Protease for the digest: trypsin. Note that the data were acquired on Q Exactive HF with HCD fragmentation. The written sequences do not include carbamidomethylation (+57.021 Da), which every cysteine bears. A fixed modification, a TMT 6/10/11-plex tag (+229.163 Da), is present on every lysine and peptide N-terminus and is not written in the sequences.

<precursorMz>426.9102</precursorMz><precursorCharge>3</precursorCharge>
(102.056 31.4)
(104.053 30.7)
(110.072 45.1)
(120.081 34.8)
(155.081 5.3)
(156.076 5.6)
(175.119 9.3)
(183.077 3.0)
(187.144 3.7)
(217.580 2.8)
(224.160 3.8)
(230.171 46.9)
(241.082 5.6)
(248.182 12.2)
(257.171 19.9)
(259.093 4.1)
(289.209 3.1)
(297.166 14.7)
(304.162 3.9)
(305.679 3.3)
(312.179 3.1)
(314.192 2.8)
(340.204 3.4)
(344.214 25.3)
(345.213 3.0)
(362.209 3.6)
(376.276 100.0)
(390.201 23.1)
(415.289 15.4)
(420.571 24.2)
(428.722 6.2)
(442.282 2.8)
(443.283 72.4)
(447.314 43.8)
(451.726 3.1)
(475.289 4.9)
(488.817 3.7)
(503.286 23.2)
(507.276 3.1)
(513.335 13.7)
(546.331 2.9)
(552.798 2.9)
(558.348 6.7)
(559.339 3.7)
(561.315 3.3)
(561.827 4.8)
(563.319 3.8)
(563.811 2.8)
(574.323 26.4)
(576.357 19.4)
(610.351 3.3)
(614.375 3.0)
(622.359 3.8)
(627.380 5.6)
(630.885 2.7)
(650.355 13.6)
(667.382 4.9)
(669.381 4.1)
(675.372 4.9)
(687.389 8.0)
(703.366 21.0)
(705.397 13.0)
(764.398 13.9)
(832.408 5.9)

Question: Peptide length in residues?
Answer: 7 residues.

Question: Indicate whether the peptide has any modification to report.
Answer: No.

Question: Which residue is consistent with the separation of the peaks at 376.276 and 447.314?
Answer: Subtraction gives 71.038, which matches the residue mass of alanine (A) (71.037).

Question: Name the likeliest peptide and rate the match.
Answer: NVMEEAK, high, 99%

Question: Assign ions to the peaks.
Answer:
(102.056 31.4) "Imm-E"
(104.053 30.7) "Imm-M"
(110.072 45.1) "unknown"
(120.081 34.8) "unknown"
(155.081 5.3) "unknown"
(156.076 5.6) "unknown"
(175.119 9.3) "unknown"
(183.077 3.0) "unknown"
(187.144 3.7) "unknown"
(217.580 2.8) "unknown"
(224.160 3.8) "y2(2+)"
(230.171 46.9) "whole tag"
(241.082 5.6) "int EE-H2O"
(248.182 12.2) "unknown"
(257.171 19.9) "unknown"
(259.093 4.1) "int EE"
(289.209 3.1) "unknown"
(297.166 14.7) "unknown"
(304.162 3.9) "unknown"
(305.679 3.3) "unknown"
(312.179 3.1) "unknown"
(314.192 2.8) "unknown"
(340.204 3.4) "unknown"
(344.214 25.3) "b1"
(345.213 3.0) "unknown"
(362.209 3.6) "unknown"
(376.276 100.0) "y1"
(390.201 23.1) "unknown"
(415.289 15.4) "a2"
(420.571 24.2) "unknown"
(428.722 6.2) "unknown"
(442.282 2.8) "unknown"
(443.283 72.4) "b2"
(447.314 43.8) "y2"
(451.726 3.1) "unknown"
(475.289 4.9) "unknown"
(488.817 3.7) "unknown"
(503.286 23.2) "unknown"
(507.276 3.1) "unknown"
(513.335 13.7) "unknown"
(546.331 2.9) "a3"
(552.798 2.9) "unknown"
(558.348 6.7) "y3-H2O"
(559.339 3.7) "unknown"
(561.315 3.3) "unknown"
(561.827 4.8) "unknown"
(563.319 3.8) "unknown"
(563.811 2.8) "unknown"
(574.323 26.4) "b3"
(576.357 19.4) "y3"
(610.351 3.3) "unknown"
(614.375 3.0) "unknown"
(622.359 3.8) "unknown"
(627.380 5.6) "unknown"
(630.885 2.7) "unknown"
(650.355 13.6) "unknown"
(667.382 4.9) "unknown"
(669.381 4.1) "unknown"
(675.372 4.9) "a4"
(687.389 8.0) "y4-H2O"
(703.366 21.0) "b4"
(705.397 13.0) "y4"
(764.398 13.9) "unknown"
(832.408 5.9) "b5"

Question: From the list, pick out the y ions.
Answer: y1, y2, y3 and y4.

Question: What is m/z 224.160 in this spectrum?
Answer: The peak at m/z 224.160 comes from y2(2+), that is, the last 2 residues (AK), charge 2+.